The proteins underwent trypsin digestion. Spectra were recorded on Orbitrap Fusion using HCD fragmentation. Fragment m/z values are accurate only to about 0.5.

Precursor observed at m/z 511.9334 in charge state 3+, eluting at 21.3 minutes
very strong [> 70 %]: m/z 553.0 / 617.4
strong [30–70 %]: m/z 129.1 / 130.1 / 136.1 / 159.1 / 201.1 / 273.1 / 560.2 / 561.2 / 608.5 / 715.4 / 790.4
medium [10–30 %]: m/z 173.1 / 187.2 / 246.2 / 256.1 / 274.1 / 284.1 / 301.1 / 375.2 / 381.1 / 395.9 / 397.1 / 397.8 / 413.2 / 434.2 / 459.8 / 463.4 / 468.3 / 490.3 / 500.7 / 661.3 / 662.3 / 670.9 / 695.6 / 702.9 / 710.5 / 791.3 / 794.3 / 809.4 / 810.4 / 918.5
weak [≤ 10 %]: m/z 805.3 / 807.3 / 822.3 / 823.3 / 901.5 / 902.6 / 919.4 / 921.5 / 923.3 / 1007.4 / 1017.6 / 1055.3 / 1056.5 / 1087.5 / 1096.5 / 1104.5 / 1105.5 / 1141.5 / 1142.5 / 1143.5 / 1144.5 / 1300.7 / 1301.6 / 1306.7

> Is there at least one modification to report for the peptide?
No.

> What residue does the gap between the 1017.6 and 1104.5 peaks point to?
The spacing comes out at 86.9. That corresponds to serine (S), residue mass 87.0.

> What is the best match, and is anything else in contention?
NWESVKEQVMRK (prob. 0.99)

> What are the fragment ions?
129.1 y1-18
159.1 immonium W
273.1 a2
284.1 b2-17
301.1 b2
395.9 y6^2
413.2 b3-17
434.2 y3
459.8 y7^2
463.4 b11^3
553.0 y9^2
617.4 y10^2
661.3 y5
710.5 y11^2
790.4 y6
791.3 y6 isotope
901.5 y7-17
902.6 y7-17 isotope
918.5 y7
919.4 y7 isotope
1017.6 y8
1104.5 y9
1105.5 y9 isotope

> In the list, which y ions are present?
y3, y5, y6, y7, y8, y9, y10 and y11.

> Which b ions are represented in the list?
b2 and b11.